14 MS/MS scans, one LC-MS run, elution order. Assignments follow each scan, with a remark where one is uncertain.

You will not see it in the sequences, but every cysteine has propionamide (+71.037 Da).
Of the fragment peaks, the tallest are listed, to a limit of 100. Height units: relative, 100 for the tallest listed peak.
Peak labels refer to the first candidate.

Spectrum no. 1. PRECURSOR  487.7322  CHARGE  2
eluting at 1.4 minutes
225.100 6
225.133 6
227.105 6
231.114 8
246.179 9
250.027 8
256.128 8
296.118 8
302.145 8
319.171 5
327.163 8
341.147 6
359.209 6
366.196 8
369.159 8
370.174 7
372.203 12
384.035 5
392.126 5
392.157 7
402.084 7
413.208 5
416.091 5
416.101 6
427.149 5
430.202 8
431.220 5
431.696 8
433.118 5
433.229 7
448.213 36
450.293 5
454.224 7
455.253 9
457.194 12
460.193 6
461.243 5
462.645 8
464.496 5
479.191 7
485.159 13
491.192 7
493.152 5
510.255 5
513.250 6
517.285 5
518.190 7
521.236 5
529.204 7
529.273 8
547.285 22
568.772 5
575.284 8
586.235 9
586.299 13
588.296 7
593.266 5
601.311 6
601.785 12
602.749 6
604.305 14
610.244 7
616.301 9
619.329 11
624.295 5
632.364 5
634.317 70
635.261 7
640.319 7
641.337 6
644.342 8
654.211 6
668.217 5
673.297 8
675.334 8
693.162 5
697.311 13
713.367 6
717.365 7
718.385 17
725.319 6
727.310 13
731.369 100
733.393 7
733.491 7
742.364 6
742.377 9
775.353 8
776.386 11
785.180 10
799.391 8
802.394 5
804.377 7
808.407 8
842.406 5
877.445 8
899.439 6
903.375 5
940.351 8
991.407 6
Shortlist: no reliable match

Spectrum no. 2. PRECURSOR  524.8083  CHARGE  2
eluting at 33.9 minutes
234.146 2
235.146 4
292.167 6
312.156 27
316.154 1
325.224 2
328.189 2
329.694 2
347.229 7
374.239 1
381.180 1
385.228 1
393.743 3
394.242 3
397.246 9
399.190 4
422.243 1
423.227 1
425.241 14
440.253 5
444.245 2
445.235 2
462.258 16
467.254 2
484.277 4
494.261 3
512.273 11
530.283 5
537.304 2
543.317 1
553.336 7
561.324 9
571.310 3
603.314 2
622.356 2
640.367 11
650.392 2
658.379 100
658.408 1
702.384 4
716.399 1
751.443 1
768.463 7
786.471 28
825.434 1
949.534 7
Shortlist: unidentified

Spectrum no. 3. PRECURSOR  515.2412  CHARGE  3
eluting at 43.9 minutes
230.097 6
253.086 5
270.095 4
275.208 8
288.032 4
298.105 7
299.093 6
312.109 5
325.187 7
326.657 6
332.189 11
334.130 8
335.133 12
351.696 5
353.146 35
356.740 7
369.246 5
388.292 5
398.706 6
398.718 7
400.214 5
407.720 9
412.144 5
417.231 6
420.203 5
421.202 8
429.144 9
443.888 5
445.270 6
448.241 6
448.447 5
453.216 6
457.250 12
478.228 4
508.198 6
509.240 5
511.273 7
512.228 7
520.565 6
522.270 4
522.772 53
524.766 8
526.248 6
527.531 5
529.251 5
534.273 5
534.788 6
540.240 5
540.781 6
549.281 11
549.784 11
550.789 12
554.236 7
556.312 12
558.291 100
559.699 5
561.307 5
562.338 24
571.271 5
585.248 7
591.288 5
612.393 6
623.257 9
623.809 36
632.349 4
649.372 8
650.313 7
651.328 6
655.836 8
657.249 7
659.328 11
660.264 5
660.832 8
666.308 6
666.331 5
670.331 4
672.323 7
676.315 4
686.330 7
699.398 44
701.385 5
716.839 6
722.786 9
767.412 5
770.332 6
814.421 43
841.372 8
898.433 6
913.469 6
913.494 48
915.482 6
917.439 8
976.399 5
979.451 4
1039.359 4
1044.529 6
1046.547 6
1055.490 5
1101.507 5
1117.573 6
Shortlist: unassigned

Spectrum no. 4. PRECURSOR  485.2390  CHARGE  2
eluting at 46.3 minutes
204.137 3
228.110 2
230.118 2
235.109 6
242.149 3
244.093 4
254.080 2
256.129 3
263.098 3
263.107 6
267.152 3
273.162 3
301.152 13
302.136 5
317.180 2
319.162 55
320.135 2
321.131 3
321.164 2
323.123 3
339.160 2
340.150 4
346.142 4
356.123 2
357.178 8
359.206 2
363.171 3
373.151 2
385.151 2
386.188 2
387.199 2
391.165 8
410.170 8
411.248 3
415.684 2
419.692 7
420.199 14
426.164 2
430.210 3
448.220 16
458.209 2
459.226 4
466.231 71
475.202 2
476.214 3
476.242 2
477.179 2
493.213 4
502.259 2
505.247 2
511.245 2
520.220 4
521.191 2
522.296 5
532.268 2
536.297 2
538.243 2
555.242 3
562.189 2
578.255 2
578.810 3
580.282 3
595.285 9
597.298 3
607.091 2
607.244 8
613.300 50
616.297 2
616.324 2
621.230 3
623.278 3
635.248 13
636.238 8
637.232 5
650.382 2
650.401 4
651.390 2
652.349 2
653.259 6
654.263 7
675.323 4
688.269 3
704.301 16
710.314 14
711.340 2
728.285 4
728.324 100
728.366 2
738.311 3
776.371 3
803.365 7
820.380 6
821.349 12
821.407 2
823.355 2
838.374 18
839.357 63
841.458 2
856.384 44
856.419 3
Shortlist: unknown

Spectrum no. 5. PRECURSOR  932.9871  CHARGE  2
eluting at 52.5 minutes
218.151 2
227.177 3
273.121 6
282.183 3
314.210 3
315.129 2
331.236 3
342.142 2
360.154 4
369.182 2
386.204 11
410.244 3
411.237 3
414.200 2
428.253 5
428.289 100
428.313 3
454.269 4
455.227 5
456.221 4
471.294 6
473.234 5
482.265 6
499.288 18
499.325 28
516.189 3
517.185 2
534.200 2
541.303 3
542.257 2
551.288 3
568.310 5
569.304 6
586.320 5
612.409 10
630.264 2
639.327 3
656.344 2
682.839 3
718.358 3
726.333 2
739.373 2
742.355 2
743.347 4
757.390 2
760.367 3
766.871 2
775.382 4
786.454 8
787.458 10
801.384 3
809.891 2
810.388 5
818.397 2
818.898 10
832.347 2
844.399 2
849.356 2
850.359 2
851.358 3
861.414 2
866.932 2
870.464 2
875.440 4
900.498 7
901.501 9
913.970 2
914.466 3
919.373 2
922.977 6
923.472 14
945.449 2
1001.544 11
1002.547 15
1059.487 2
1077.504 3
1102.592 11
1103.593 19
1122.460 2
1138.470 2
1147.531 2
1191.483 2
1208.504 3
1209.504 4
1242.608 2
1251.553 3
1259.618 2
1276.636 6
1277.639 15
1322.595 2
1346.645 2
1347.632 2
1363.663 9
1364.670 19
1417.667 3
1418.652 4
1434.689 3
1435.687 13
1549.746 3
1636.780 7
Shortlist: not identified
Part of the spectrum fits: IISNASCTTNCLAPLAK, 2+, precursor 931.48. Ions: 218.15 = y2+, 227.18 = b2+, 314.21 = b3+, 331.24 = y3+, 428.25 = b4+, 428.29 = y4+, 499.29 = b5+, 499.33 = y5+, 586.32 = b6+, 612.41 = y6+, 760.37 = b7+, 786.45 = y7+, 861.41 = b8+, 900.50 = y8+, 1001.54 = y9+, 1102.59 = y10+, 1276.64 = y11+, 1363.66 = y12+

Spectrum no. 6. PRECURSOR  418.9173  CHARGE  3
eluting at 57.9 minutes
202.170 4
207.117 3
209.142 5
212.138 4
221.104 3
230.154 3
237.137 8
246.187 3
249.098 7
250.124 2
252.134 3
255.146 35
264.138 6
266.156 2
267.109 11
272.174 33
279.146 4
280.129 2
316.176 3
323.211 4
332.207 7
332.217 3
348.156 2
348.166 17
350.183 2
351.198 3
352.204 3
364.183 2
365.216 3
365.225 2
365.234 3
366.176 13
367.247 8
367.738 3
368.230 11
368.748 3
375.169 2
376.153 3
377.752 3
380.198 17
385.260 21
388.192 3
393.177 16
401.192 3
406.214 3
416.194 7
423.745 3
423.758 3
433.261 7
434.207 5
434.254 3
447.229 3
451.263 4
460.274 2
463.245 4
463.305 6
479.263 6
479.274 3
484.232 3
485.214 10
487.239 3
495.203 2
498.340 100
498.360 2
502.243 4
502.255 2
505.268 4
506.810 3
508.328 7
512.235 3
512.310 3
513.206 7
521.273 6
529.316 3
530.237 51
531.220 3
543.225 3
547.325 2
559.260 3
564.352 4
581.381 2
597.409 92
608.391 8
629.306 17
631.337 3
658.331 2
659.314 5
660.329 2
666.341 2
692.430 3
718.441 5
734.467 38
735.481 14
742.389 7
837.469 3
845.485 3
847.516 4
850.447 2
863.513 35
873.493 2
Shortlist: not identified

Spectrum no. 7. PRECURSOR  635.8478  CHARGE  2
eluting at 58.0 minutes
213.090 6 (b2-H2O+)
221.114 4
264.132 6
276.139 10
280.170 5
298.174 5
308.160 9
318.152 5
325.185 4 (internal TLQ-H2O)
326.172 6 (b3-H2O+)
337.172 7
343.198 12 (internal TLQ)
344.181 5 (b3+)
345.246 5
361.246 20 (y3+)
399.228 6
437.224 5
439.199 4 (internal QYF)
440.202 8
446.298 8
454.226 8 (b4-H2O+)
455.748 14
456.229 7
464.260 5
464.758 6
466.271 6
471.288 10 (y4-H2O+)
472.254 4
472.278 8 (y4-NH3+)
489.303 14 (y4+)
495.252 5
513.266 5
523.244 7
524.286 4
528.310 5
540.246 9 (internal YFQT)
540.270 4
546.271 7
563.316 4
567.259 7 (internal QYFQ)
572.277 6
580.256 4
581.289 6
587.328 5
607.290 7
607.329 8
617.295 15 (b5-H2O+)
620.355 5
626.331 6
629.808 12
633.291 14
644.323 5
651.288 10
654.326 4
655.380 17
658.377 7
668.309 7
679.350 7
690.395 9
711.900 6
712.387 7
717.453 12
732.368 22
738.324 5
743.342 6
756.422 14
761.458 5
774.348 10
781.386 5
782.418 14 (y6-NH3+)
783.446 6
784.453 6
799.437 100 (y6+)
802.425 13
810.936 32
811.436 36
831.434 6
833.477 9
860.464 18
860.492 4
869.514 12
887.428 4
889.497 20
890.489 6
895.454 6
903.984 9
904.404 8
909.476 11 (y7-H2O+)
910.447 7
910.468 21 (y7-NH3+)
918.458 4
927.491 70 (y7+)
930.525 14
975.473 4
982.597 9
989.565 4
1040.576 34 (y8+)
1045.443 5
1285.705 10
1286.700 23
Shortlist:
* ETLQYFQTLK, 85%
Molecular formula: C59H91N13O18 | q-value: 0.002
Probably mixed in: VSVPTHPEAVGDASLTVVK, 3+, precursor 636.01. Ions: 446.30 = y4+, 717.45 = y7+, 889.50 = y9+, 1285.71 = y13+

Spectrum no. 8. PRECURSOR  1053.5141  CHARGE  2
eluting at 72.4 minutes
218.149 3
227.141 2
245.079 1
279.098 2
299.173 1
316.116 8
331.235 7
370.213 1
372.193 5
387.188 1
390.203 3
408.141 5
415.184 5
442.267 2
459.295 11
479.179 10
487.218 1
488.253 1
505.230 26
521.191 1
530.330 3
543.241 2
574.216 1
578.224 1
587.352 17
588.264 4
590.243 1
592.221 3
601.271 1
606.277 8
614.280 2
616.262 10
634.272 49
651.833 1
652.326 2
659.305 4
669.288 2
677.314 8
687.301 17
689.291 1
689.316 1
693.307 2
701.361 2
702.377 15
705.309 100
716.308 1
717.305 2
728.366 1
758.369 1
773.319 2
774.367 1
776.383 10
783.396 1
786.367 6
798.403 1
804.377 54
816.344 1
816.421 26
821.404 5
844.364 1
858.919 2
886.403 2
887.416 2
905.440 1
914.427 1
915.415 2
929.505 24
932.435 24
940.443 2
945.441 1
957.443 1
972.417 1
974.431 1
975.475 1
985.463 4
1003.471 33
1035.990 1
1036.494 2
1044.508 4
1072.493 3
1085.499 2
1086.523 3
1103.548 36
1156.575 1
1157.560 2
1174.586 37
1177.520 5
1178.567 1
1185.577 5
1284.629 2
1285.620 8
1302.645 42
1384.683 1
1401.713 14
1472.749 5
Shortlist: unassigned

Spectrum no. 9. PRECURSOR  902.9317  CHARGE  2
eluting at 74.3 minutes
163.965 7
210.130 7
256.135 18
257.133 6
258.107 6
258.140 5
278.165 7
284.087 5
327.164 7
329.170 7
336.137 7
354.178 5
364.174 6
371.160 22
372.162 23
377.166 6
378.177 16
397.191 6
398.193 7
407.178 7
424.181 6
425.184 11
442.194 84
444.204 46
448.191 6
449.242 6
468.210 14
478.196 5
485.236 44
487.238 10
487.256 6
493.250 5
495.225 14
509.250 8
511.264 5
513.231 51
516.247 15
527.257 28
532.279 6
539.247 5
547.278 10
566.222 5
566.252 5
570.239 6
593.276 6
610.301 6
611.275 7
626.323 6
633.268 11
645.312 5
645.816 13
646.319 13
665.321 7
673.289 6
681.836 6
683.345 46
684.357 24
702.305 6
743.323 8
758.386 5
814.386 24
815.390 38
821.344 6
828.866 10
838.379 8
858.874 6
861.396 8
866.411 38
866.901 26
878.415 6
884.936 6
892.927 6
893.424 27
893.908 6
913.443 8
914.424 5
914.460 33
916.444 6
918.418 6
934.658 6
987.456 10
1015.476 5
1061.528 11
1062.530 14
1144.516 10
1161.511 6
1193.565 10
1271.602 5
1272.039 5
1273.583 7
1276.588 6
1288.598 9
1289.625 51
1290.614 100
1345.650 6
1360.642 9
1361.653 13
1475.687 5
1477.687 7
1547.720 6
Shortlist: no confident match

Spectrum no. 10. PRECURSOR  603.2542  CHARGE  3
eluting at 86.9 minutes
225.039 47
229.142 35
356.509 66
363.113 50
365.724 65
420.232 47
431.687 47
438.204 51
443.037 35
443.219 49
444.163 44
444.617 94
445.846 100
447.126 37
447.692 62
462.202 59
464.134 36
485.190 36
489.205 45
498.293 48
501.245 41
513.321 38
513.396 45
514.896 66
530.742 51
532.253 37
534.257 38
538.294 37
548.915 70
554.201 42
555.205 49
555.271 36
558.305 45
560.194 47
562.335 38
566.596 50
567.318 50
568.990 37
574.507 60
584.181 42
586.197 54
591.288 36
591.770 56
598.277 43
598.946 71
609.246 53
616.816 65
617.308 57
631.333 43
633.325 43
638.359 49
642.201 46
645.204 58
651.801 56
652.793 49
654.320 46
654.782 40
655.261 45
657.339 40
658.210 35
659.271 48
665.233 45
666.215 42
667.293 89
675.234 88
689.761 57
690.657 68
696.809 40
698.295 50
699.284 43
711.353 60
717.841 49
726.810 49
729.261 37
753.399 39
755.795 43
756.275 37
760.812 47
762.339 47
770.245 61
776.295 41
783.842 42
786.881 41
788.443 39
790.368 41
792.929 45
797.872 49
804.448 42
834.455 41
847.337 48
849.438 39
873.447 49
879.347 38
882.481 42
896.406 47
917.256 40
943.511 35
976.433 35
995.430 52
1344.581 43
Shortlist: unidentified

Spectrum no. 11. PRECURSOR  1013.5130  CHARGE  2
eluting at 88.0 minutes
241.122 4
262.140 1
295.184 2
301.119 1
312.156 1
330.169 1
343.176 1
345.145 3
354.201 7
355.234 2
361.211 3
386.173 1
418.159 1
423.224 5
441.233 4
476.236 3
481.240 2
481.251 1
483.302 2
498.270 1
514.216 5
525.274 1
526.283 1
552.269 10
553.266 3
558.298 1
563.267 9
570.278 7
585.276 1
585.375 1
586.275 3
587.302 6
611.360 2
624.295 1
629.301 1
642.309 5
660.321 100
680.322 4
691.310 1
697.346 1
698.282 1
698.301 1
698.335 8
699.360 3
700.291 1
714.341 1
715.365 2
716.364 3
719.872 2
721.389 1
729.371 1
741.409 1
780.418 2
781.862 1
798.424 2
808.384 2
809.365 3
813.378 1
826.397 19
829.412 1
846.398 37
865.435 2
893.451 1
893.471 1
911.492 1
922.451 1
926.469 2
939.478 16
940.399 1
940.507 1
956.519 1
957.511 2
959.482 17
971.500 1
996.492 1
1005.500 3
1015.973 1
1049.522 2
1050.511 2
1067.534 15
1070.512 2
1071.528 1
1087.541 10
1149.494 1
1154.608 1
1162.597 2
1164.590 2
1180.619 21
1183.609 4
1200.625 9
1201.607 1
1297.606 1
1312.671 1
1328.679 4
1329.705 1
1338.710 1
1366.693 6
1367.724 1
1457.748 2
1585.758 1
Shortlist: no peptide assigned

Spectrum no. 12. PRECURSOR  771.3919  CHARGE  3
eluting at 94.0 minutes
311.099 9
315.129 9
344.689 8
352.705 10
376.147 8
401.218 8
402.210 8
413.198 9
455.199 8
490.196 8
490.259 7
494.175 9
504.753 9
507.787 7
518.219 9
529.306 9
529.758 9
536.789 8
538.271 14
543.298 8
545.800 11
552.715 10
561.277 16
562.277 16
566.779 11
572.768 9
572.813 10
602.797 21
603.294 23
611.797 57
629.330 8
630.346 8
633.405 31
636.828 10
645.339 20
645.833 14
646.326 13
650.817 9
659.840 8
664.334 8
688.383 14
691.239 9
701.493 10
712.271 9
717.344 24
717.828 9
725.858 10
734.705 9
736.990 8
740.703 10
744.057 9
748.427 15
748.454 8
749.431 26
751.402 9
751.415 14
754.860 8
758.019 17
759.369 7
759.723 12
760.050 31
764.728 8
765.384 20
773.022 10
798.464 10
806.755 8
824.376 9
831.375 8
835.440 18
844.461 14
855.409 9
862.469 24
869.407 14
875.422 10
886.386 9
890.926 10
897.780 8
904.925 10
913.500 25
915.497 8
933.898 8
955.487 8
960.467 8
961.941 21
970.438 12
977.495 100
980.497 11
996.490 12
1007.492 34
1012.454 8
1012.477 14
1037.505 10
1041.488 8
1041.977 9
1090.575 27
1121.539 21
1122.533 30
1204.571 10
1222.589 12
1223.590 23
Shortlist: no reliable match

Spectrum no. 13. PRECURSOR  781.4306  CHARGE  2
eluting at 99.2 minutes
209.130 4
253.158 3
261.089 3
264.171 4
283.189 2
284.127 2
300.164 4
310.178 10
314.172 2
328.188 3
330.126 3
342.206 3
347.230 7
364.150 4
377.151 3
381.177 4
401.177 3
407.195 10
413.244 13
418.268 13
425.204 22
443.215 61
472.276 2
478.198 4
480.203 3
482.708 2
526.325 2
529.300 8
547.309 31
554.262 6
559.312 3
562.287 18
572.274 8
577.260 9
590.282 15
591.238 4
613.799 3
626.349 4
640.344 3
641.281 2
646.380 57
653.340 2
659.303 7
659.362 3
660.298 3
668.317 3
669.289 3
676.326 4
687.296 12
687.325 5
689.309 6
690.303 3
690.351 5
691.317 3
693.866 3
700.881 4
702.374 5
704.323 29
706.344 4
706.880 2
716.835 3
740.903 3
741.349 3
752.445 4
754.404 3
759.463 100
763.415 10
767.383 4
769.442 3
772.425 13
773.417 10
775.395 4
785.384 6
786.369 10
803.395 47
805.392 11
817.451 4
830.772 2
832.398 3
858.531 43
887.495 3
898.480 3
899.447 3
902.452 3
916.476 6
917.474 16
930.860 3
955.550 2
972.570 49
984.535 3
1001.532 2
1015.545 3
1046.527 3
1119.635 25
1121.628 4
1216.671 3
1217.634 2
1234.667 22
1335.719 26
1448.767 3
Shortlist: no peptide assigned

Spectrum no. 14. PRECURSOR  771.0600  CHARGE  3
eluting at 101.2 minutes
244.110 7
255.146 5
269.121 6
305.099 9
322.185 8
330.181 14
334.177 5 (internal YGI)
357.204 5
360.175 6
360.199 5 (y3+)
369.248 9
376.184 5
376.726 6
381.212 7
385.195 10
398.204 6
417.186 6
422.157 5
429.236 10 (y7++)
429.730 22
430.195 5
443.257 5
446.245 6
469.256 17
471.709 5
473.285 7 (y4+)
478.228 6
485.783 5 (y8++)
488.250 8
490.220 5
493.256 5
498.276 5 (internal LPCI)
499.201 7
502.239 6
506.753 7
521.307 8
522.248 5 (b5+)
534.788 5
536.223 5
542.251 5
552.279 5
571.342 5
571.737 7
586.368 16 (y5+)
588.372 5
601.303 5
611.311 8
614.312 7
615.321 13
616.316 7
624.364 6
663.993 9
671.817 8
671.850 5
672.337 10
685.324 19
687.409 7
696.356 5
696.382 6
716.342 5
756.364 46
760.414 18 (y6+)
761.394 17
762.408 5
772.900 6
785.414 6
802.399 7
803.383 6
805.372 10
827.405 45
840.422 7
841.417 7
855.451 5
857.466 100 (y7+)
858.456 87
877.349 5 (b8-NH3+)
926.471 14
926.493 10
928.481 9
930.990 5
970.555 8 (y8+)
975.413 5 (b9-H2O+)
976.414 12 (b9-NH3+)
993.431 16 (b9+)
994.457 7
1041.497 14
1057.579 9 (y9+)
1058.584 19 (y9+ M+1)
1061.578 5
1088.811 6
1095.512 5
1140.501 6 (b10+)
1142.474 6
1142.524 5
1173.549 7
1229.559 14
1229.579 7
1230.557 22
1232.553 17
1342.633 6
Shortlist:
* GMYGIENEVFLSLPCILNAR picked at isotope +1, 90%
Molecular formula: C103H164N26O30S2
Probably mixed in: VVIGMDVAASEFFR, 2+, precursor 770.89. Ions: 322.19 = y2+, 369.25 = b4+, 469.26 = y3+, 615.32 = b6+, 756.36 = y6+, 827.41 = y7+, 926.47 = y8+, 1041.50 = y9+, 1229.56 = y11+

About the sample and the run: Biological source: Homo sapiens. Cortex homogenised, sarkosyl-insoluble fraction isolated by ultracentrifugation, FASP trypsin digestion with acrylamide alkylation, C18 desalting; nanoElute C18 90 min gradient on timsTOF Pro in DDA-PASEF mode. Conditions of this sample: material: cerebral cortex; clinical group: Alzheimer disease; extract: sarkosyl-insoluble fraction. The protease used was trypsin. Run on timsTOF Pro.